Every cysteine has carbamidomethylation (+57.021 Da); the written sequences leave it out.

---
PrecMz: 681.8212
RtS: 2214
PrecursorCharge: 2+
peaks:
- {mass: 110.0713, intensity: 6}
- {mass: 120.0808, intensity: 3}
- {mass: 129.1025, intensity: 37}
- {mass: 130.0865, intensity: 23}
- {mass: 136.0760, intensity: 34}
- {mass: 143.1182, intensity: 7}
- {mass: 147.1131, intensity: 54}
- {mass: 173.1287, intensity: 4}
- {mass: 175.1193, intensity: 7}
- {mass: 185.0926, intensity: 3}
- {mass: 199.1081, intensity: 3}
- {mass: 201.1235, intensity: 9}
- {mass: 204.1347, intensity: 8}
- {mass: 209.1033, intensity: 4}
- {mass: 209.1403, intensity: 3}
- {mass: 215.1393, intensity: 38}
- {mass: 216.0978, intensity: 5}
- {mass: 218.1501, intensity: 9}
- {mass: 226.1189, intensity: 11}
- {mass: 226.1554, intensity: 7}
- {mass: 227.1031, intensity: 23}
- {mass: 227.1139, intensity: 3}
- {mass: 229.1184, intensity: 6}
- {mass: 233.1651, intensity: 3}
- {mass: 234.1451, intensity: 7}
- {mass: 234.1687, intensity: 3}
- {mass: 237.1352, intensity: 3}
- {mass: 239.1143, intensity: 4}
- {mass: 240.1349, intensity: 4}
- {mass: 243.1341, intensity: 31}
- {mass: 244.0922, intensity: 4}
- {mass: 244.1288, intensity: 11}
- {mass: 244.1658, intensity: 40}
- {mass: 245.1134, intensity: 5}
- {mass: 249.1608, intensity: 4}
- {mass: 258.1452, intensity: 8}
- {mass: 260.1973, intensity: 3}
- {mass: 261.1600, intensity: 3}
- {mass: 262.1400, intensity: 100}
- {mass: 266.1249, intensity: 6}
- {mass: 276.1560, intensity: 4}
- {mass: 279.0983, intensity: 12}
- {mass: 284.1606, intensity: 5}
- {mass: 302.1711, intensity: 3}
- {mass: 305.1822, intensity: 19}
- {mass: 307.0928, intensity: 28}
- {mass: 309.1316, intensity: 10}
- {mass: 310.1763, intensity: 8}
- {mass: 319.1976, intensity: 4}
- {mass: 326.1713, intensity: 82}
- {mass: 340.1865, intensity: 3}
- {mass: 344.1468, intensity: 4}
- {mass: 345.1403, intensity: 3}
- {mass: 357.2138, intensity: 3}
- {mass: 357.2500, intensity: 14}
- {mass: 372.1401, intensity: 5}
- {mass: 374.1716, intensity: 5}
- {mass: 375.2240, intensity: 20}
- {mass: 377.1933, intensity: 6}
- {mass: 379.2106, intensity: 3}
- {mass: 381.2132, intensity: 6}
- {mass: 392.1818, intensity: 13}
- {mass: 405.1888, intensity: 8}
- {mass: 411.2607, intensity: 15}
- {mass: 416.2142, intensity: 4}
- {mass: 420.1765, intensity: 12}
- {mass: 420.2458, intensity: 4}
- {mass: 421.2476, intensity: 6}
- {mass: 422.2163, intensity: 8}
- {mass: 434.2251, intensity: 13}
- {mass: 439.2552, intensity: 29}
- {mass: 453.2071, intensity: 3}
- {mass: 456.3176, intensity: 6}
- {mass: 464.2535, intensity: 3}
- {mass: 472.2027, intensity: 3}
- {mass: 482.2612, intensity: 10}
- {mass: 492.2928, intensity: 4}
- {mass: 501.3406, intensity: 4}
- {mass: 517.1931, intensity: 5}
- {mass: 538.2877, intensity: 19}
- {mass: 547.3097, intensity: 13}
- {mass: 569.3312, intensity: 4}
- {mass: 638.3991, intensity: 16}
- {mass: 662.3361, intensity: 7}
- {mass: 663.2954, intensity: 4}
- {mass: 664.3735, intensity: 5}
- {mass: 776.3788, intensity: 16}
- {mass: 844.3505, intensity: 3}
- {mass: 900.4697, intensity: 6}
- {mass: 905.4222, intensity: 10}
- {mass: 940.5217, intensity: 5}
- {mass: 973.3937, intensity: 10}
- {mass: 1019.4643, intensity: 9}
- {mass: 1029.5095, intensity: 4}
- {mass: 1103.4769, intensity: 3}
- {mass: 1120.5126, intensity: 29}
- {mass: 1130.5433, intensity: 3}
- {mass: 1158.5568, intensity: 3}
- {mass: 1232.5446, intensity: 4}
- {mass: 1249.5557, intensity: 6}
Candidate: IETNENN[Deamidated]LESAK, 0.95
PTMs: deamidation on N7
Molecular formula: C55H91N15O25
Error: -2.4 ppm
Protein: Cytoskeleton-associated protein 4 (CKAP4, Q07065)
Residues: 567-578
Measured neutral mass: 1361.628 Da
Assigned peaks: [(129.1025, "y1-H2O+"), (130.0865, "y1-NH3+"), (147.1131, "y1+"), (201.1235, "y2-NH3+"), (215.1393, "a2+"), (218.1501, "y2+"), (243.1341, "b2+"), (305.1822, "y3+"), (326.1713, "b3-H2O+"), (345.1403, "int(ETN)"), (416.2142, "y4-H2O+"), (434.2251, "y4+"), (472.2027, "int(ENN[Deamidated]L)"), (547.3097, "y5+"), (662.3361, "y6+"), (776.3788, "y7+"), (905.4222, "y8+"), (1019.4643, "y9+"), (1103.4769, "y10-NH3+"), (1120.5126, "y10+"), (1249.5557, "y11+")]

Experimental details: Derived from Homo sapiens. Conditions of this sample: clinical group: histologically normal; time: fetal; material: placenta; extract: basic reversed-phase peptide fractionation; method: basic reversed-phase fractionation, LTQ Orbitrap Elite; fraction: 19. The digesting enzyme was trypsin. MS2 fragmentation method: HCD.